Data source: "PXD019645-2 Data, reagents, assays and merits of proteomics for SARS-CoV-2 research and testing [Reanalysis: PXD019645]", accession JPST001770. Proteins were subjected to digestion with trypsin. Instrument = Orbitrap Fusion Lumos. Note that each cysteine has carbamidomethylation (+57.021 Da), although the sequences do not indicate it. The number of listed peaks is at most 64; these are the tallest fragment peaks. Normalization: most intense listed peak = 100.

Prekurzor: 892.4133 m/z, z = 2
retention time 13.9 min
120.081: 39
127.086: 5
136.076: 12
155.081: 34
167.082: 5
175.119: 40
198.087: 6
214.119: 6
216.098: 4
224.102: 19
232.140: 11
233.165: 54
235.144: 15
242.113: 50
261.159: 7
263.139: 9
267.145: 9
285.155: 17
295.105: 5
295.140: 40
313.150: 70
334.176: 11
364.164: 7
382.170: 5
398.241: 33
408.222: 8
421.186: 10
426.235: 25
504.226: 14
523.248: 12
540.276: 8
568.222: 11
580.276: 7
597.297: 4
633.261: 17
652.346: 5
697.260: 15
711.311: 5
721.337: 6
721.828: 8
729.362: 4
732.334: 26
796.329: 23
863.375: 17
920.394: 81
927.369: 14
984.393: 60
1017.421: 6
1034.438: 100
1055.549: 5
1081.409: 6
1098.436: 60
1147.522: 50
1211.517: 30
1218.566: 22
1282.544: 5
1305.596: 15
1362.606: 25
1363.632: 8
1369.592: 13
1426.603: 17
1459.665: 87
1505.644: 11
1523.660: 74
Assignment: FIPGSALNGMVEM(ox)MDR
Est. probability: 90%
Competing matches: FIPGSALNGMVEMM(ox)DR, probability 5%
Chemical formula: C75H122N20O24S3
Monoisotopic mass: 1782.8103 Da
Precursor mass error: +1.0 ppm
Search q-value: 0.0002
Measured neutral mass: 1782.812 Da
Marked peaks (best match):
- 120.081: immonium F
- 175.119: y1
- 198.087: GSA-H2O internal
- 216.098: GSA internal
- 224.102: PGS-H2O internal
- 233.165: a2
- 242.113: PGS internal
- 261.159: b2
- 285.155: LNG internal
- 313.150: PGSA internal
- 421.186: y3
- 426.235: PGSAL internal
- 504.226: y4-CH4SO
- 540.276: PGSALN internal
- 568.222: y4
- 633.261: y11-NH3^2
- 697.260: y5
- 732.334: y6-CH4SO
- 796.329: y6
- 863.375: y7-CH4SO
- 920.394: y8-CH4SO
- 927.369: y7
- 984.393: y8
- 1034.438: y9-CH4SO
- 1081.409: y9-NH3
- 1098.436: y9
- 1147.522: y10-CH4SO
- 1211.517: y10
- 1282.544: y11
- 1305.596: y12-CH4SO
- 1362.606: y13-CH4SO
- 1363.632: b13
- 1369.592: y12
- 1426.603: y13
- 1459.665: y14-CH4SO
- 1505.644: y14-H2O
- 1523.660: y14